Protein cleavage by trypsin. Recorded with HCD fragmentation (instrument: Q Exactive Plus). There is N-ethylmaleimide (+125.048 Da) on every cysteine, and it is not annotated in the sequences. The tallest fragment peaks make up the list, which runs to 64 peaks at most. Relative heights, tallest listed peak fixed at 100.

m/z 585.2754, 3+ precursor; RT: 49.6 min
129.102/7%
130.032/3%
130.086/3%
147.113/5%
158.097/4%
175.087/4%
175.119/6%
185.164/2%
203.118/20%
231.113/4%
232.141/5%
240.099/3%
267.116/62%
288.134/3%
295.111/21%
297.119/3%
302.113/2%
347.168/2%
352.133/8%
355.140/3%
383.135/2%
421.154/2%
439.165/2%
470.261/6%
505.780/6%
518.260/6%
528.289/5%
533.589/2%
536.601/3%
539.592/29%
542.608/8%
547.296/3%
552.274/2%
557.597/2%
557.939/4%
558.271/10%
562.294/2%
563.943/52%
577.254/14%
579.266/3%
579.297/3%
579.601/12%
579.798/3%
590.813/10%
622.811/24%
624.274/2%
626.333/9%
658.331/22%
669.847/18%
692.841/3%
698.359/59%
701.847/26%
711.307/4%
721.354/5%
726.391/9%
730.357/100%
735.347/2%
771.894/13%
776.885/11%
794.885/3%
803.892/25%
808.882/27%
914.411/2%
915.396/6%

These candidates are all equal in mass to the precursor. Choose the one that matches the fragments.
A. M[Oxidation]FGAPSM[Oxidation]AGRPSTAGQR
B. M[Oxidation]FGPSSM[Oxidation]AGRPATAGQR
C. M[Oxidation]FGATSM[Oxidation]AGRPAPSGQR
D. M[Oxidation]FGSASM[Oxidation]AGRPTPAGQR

Choice D, M[Oxidation]FGSASM[Oxidation]AGRPTPAGQR. For the b and y ions, the match counts are 6 for A, 6 for B, 6 for C and 14 for D.

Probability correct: 99%
Assigned peaks: y_15 2+ at 730.36; a_2 at 267.12; y_15-CH4SO 2+ at 698.36; precursor-CH4SO 3+ at 563.94; y_14 2+ at 701.85; y_16 2+ at 803.89; y_12 2+ at 622.81; y_13 2+ at 658.33; b_2 at 295.11; y_14-CH4SO 2+ at 669.85; y_16-CH4SO 2+ at 771.89; precursor-NH3 3+ at 579.60; y_12-CH4SO 2+ at 590.81; y_13-CH4SO 2+ at 626.33; y_7 at 726.39; b_3 at 352.13; y_1 at 175.12; y_10 2+ at 505.78; y_9 2+ at 470.26; y_5 at 528.29; y_15-H2O 2+ at 721.35; b_2-CH4SO at 231.11; y_11 2+ iso1 at 579.80; y_11 2+ at 579.30; y_16-H2O 2+ at 794.89; y_14-H2O 2+ at 692.84; y_11-CH4SO 2+ at 547.30; b_3-CH4SO at 288.13; b_4-H2O at 421.15; b_4 at 439.17